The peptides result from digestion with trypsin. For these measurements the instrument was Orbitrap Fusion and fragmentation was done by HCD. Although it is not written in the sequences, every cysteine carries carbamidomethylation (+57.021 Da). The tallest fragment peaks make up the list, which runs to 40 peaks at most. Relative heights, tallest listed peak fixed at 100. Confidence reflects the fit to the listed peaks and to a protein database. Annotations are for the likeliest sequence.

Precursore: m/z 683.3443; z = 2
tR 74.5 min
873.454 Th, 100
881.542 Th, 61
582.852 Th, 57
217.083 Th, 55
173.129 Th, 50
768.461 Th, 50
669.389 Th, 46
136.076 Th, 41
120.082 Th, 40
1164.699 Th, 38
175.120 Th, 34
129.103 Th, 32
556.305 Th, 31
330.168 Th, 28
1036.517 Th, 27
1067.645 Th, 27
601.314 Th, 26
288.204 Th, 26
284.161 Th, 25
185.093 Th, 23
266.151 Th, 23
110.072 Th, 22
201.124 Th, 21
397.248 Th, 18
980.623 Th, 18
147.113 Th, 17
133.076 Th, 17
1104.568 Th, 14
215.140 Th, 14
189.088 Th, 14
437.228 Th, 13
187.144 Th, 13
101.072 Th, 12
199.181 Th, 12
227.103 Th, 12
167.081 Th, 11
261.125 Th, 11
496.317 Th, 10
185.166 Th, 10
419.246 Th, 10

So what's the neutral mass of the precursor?
The neutral mass is 1364.674 Da, from (m/z − 1.00728) × 2.

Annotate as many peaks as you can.
imm. Y (136.076) | y1 (175.120) | a2 (189.088) | b2 (217.083) | y2 (288.204) | b3 (330.168) | y7^2 (437.228) | y7 (873.454) | y8 (1036.517)

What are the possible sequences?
{"SEIYPELMDLR": 0.99}
Probable second peptide in the scan: SLPSVLVIHLMR (2+, m/z 682.91): b2 (201.124) | y3 (419.246) | y4 (556.305) | y5 (669.389) | y6 (768.461) | y7 (881.542) | y9 (1067.645) | y10 (1164.699)